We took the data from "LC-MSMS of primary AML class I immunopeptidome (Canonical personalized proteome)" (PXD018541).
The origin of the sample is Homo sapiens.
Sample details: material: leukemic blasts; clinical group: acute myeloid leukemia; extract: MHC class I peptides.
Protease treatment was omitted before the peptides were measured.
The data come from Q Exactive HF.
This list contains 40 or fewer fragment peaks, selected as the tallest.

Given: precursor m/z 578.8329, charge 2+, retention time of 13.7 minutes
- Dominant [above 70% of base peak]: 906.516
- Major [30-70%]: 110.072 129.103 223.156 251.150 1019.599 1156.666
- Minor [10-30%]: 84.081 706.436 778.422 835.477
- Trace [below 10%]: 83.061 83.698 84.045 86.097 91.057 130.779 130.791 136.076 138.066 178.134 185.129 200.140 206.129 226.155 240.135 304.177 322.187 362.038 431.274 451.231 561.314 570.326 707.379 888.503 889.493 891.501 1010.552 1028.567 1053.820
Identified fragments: 84.045 = imm E-H2O, 84.081 = imm K-NH3, 86.097 = imm L/I, 110.072 = imm H, 129.103 = y(1)-H2O, 185.129 = int(LA), 223.156 = a(2), 251.150 = b(2), 304.177 = b(3)-H2O, 322.187 = b(3), 431.274 = y(3), 451.231 = b(4), 561.314 = b(5)-H2O, 570.326 = p-NH3(2+), 706.436 = y(5), 835.477 = y(6), 888.503 = y(7)-H2O, 889.493 = y(7)-NH3, 906.516 = y(7), 1010.552 = b(8), 1019.599 = y(8), 1156.666 = p
Top candidate: HLAEKFRQK - firm, 99%
Formula: C52H85N17O13
Calculated monoisotopic mass: 1155.6513 Da
Order not fixed by the main ion series: K5-F6, R7-Q8